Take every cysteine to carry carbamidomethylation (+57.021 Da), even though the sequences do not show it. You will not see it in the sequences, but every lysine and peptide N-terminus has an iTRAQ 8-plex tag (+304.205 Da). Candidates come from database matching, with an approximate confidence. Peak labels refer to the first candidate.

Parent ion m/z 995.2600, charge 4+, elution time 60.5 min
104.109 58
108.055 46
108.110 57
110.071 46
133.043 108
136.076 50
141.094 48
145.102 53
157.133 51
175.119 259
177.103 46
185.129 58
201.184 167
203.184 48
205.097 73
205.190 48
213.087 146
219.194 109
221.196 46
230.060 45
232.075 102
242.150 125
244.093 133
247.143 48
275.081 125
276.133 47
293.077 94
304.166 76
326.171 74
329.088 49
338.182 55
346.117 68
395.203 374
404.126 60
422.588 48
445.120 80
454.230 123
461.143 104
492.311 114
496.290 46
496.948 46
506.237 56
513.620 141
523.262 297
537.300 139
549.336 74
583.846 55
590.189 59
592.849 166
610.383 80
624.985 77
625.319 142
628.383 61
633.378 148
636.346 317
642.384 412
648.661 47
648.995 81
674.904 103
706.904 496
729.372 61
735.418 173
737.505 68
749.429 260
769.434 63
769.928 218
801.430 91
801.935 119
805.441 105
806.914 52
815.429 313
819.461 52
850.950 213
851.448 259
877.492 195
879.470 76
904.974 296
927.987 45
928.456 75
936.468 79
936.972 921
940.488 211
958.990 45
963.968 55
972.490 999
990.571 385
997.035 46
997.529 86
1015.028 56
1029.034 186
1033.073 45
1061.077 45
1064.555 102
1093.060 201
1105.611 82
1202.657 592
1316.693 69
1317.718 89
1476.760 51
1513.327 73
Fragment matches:
175.119	y1 +R
338.182	y2 +Y
395.203	y3 +G
523.262	y4 +Q
636.346	y5 +L
749.429	y6 +L
877.492	y7 +Q
990.571	y8 +L
1105.611	y9 +D
1202.657	y10 +P
1316.693	y11 +N
737.505	b1 +K
492.311	b3(2+) +M[+15.9949]V
549.336	b4(2+) +N
592.849	b5(2+) +S
642.384	b6(2+) +V
706.904	b7(2+) +E
735.418	b8(2+) +G
815.429	b9(2+) +C
850.950	b10(2+) +A
879.470	b11(2+) +G
936.972	b12(2+) +D
972.490	b13(2+) +A
1029.034	b14(2+) +L
1064.555	b15(2+) +A
1093.060	b16(2+) +G
506.237	y4-17
583.846	b5-18(2+)
633.378	b6-18(2+)
806.914	b9-17(2+)
928.456	b12-17(2+)
963.968	b13-17(2+)
157.133	internal-AL-28
177.103	internal-GF-28
185.129	internal-AL
205.097	internal-GF
213.087	internal-PD
232.075	internal-CA
242.150	internal-LQ
244.093	internal-AGD
247.143	internal-FV
275.081	internal-CN
276.133	internal-AGF
304.166	internal-GFV
326.171	internal-PDL
346.117	internal-ACN
404.126	internal-CAGD
454.230	internal-PDLQ
133.043	imm(C(cam))
136.076	imm(Y)
851.448	b10(2+) M+1
1317.718	y11 M+1
Ranked matches:
1. KM[+15.9949]VNSVEGCAGDALAGFVACNPDLQLLQGYR: 0.99
Chemical formula: C157[13C]14H277N47[15N]2O53S3 | Error: +1.3 ppm | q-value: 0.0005 | Protein: Triokinase/FMN cyclase (Tkfc, Q4KLZ6) | Protein positions: 5-35 | Observed mass: 3977.011 Da | Stretches of unproven order: M2-V3, F17-C20

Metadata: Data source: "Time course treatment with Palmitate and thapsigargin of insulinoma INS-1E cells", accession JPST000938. Biological source: Rattus rattus. Conditions of this sample: material: INS-1E insulinoma cells; strain: INS-1E. Protease: trypsin. Recorded with HCD fragmentation (instrument: LTQ Orbitrap Velos).